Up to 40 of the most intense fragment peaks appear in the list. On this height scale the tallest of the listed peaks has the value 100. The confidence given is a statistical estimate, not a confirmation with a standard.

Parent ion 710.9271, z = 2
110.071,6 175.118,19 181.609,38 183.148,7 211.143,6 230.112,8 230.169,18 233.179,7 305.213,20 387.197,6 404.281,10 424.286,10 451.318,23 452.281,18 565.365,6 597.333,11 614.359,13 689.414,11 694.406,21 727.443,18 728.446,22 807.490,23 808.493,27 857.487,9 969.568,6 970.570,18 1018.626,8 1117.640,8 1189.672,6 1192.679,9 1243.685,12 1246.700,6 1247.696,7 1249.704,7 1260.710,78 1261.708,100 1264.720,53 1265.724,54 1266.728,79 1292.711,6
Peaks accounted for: 175.118 -> y1, 614.359 -> y5, 727.443 -> y6, 969.568 -> y8, 452.281 -> b1, 565.365 -> b2, 694.406 -> b3, 807.490 -> b4, 387.197 -> y3-NH3, 597.333 -> y5-NH3, 424.286 -> a1, 305.213 -> tag ion
Candidates: {"[TMTpro]-FIELPLTQR": 0.99}
Modifications: a TMTpro tag on the N-terminus
Elemental formula: C60[13C]7H110N14[15N]2O17
Precursor error: -1.0 ppm
Source protein: rRNA N(6)-adenosine-methyltransferase ZCCHC4 (ZCCHC4, Q9H5U6)
Position in protein: 114-122
Species: Homo sapiens

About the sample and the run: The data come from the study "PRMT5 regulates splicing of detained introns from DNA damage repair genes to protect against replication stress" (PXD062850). The sample was sourced from Homo sapiens. Recorded for this sample: material: Merkel cell carcinoma cells. The digest was prepared with trypsin. Spectra from Orbitrap Eclipse, fragmentation method HCD.